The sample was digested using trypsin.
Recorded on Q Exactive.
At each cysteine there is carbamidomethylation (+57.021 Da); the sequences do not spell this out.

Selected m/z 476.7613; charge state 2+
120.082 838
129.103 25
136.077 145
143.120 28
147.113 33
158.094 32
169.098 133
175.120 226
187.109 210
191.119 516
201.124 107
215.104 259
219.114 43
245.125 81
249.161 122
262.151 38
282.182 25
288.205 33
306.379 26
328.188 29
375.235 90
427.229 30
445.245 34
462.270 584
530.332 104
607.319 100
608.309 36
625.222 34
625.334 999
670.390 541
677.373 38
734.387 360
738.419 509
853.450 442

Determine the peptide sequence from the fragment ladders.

The precursor is at m/z 476.7613, its charge is 2+, and its neutral mass is 951.508 Da.

y-ion ladder, read starting at the C-terminus, from H2O plus a proton (19.018):
y1 175.120: +156.102 = R
y2 262.151: +87.031 = S
y3 375.235: +113.084 = L/I
y4 462.270: +87.035 = S
y5 625.334: +163.064 = Y
y6 738.419: +113.085 = L/I
y7 853.450: +115.031 = D
Mass difference, last y ion to MH+: 99.07 = V

b series (read from the N-terminus; start 1.007, a proton):
b2 215.104: +214.097 = perhaps D + V (order unknown)
b3 328.188: +113.084 = L/I

The match is the peptide VDIYSLSR. Its calculated mass is 951.503 Da. The ladders do not distinguish L from I.

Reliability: almost certain, 99%
Peaks accounted for:
m/z 136.077: Imm-Y
m/z 158.094: y1-NH3
m/z 175.120: y1
m/z 187.109: a2
m/z 201.124: internal-SL
m/z 215.104: b2
m/z 245.125: y2-NH3
m/z 262.151: y2
m/z 328.188: b3
m/z 375.235: y3
m/z 427.229: y7++
m/z 445.245: y4-NH3
m/z 462.270: y4
m/z 607.319: y5-H2O
m/z 608.309: y5-NH3
m/z 625.334: y5
m/z 738.419: y6
m/z 853.450: y7